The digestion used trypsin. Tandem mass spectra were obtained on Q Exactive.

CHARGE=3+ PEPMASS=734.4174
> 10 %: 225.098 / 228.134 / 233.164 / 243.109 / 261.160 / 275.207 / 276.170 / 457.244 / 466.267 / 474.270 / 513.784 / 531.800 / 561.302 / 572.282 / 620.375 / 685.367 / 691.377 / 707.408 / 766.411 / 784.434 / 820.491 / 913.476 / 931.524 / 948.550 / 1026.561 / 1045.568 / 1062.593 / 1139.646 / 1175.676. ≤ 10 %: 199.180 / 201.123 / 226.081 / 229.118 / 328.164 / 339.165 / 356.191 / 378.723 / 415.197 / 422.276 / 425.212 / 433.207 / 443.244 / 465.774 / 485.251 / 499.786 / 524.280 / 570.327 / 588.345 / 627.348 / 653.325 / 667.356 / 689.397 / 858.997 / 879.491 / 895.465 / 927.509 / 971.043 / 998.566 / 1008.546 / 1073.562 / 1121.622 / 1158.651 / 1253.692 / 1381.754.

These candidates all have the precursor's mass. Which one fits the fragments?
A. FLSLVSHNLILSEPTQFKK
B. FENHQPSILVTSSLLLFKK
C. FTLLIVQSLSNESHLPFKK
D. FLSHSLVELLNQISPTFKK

D = FLSHSLVELLNQISPTFKK. The number of matched b and y ions is 5 for A, 2 for B, 2 for C and 27 for D.

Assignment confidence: confident
Fragment assignments: y2+ (275.207) | y3+ (422.276) | y5+ (620.375) | y6+ (707.408) | y7+ (820.491) | y8+ (948.550) | y9+ (1062.593) | y9++ (531.800) | y10+ (1175.676) | y10++ (588.345) | y15++ (858.997) | y17++ (971.043) | b2+ (261.160) | b4+ (485.251) | b5+ (572.282) | b6+ (685.367) | b7+ (784.434) | b8+ (913.476) | b8++ (457.244) | b9+ (1026.561) | b9++ (513.784) | b10+ (1139.646) | b10++ (570.327) | b11+ (1253.692) | b11++ (627.348) | b12+ (1381.754) | b12++ (691.377) | y6-H2O+ (689.397) | y8-NH3+ (931.524) | y8-H2O++ (465.774) | y8-NH3++ (466.267) | y9-NH3+ (1045.568) | y10-NH3+ (1158.651) | b6-H2O+ (667.356) | b8-H2O+ (895.465) | b9-H2O+ (1008.546) | a2+ (233.164) | a9+ (998.566) | internal LS (201.123) | internal SH (225.098) | internal LN (228.134) | internal VE (229.118) | internal NQ (243.109) | internal FK (276.170) | internal LNQ (356.191) | internal LSHS (425.212) | internal SPTF (433.207) | internal PTFK (474.270)